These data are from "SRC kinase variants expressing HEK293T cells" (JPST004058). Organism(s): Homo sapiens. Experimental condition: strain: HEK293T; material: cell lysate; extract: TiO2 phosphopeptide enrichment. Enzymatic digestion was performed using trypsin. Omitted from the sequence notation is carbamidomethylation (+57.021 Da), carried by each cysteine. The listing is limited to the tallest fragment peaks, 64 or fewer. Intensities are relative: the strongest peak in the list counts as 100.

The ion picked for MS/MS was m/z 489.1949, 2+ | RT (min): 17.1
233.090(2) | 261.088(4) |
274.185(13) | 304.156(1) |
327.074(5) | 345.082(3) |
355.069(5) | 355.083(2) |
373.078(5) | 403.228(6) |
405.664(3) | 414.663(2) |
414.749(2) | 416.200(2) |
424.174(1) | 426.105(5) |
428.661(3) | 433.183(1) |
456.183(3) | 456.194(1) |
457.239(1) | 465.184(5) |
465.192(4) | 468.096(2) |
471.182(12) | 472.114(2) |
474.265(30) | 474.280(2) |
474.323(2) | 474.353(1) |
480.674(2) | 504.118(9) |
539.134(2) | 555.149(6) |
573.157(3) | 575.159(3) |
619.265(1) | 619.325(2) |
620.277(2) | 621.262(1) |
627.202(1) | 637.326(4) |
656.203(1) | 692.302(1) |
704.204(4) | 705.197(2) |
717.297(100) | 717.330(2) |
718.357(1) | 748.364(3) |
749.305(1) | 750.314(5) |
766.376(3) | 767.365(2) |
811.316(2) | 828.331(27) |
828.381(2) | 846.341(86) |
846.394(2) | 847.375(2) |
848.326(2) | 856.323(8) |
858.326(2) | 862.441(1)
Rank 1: MEY(+79.97)AEVR
How sure: confident
Alternative assignments: none
Mods: phosphorylation on Y3; Elemental formula: C38H61N10O16PS; Calculated monoisotopic mass: 976.3725 Da; Mass error: +2.8 ppm; Share of listed intensity explained: 71%; Bonds covered: 5 of 6; Protein match: Geranylgeranyl transferase type-2 subunit alpha (RABGGTA, Q92696); Residues: 438-444; Protein's organism: Homo sapiens
Assigned peaks: y5 717.297 | y6 846.341 | y4 474.265 | y6-H2O 828.331 | y2 274.185 | b3 504.118 | y3 403.228 | int(EY(+79.97)) 373.078 | int(EY(+79.97)-H2O) 355.069 | b2 261.088 | b5 704.204 | b4 575.159 | int(EY(+79.97)AE) 573.157 | int(EY(+79.97)-CO) 345.082 | y6-H2O²⁺ 414.663 | precursor-NH3²⁺ 480.674 | y4-NH3 457.239